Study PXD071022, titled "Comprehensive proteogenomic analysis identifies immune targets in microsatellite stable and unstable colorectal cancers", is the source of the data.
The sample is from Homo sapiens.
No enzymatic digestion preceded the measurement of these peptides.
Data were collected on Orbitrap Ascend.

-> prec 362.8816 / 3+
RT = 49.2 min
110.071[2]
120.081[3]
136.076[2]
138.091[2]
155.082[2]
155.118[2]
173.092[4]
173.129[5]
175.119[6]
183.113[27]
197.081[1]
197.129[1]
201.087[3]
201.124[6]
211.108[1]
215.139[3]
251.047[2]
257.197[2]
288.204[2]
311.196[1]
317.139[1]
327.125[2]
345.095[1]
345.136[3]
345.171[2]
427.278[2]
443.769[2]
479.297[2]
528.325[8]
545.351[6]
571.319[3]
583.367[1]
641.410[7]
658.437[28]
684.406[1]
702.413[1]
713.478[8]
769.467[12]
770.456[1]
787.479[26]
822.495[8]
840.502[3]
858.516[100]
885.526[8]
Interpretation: EVAELTRLR
Certainty: 0.99
Modifications: none; Calculated mass: 1085.6193 Da; Precursor mass error: +3.4 ppm; Intensity explained: 70%; Bonds covered: 7 of 8; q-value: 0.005; Protein match: Spectrin beta chain, non-erythrocytic 1 (SPTBN1, Q01082); Taxon: Homo sapiens; Observed mass: 1085.623 Da; Residues the ladder does not order: T6-R7
Ion assignments: int AE-CO 173.092 | y1 175.119 | int LT-H2O 197.129 | int AE 201.087 | a2 201.124 | b2-H2O 211.108 | int LT 215.139 | y2 288.204 | y3-NH3 427.278 | y8++ 479.297 | y4-NH3 528.325 | y4 545.351 | y5-NH3 641.410 | y5 658.437 | y6-H2O 769.467 | y6-NH3 770.456 | y6 787.479 | y7-H2O 840.502 | y7 858.516